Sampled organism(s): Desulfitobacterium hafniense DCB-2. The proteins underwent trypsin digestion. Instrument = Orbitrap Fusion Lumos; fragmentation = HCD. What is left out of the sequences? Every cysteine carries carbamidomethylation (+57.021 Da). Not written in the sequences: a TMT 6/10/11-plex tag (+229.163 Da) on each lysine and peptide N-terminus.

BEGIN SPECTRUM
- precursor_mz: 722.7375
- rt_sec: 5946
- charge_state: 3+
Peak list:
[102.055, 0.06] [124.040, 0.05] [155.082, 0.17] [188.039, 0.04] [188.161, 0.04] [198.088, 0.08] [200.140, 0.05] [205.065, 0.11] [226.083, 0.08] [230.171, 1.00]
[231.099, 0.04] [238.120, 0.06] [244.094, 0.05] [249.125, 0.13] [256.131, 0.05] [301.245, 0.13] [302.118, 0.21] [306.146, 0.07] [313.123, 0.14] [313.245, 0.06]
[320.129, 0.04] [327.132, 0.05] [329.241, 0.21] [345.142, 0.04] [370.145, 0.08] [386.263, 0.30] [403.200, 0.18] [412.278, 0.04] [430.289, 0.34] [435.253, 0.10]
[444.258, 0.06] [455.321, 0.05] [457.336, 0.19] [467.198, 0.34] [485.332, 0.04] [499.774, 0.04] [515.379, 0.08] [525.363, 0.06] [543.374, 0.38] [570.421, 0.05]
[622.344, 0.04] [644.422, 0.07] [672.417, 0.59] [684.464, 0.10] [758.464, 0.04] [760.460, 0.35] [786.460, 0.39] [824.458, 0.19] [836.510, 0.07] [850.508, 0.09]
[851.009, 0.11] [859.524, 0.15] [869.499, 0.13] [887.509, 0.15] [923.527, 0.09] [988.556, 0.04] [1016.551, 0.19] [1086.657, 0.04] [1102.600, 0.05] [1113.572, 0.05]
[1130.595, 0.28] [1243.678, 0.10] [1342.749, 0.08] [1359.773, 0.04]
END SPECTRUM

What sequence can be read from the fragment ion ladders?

Precursor: m/z 722.7375; charge: 3+; neutral mass: 2165.191 Da.

Reading from the C-terminal end, the y series starts at water plus a proton (19.018):
y2 313.123: +294.105 = a gap that could be F + M(+15.99), or M + Y
y3 370.145: +57.022 = G
y4 467.198: +97.053 = P
y5 824.458: +357.260 = K(+229.16)
y6 923.527: +99.069 = V
What is left from the last y ion to MH+: 1242.67 = an open gap

b ladder (N-terminus first), start = proton (1.007):
b1 329.241: +328.234 = V with the terminal +229.16
b2 430.289: +101.048 = T
b3 543.374: +113.085 = L/I
b4 672.417: +129.043 = E
b5 786.460: +114.043 = N
b6 887.509: +101.049 = T
b7 1016.551: +129.042 = E
b8 1130.595: +114.044 = N
b9 1243.678: +113.083 = L/I
b10 1342.749: +99.071 = V

Combined: VTLENTENLVKPG<294.105>. These steps give only the mass of each gap. Read L as L or I.

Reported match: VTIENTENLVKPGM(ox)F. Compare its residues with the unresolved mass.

- M(ox)F: calculated 294.104, observed 294.105
The peptide's calculated mass is 2165.181 Da.

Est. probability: 0.95
Fragment annotation: 102.06 [immonium E], 155.08 [PG internal], 205.07 [GM(ox) internal], 226.08 [EN-H2O internal], 230.17 [tag ion], 231.10 [TE internal], 244.09 [EN internal], 249.13 [y2-CH4SO], 301.25 [a1], 302.12 [PGM(ox) internal], 306.15 [y3-CH4SO], 313.12 [y2], 327.13 [ENT-H2O internal], 329.24 [b1], 345.14 [ENT internal], 370.15 [y3], 403.20 [y4-CH4SO], 412.28 [b2-H2O], 430.29 [b2], 455.32 [KP internal], 457.34 [VK internal], 467.20 [y4], 515.38 [a3], 525.36 [b3-H2O], 543.37 [b3], 570.42 [LVK internal], 644.42 [a4], 672.42 [b4], 684.46 [NLVK internal], 758.46 [a5], 760.46 [y5-CH4SO], 786.46 [b5], 824.46 [y5], 850.51 [b11 2+], 851.01 [b11 2+ iso1], 859.52 [y6-CH4SO], 869.50 [b6-H2O], 887.51 [b6], 923.53 [y6], 988.56 [a7], 1016.55 [b7], 1086.66 [y8-CH4SO], 1102.60 [a8], 1113.57 [b8-NH3], 1130.60 [b8], 1243.68 [b9], 1342.75 [b10]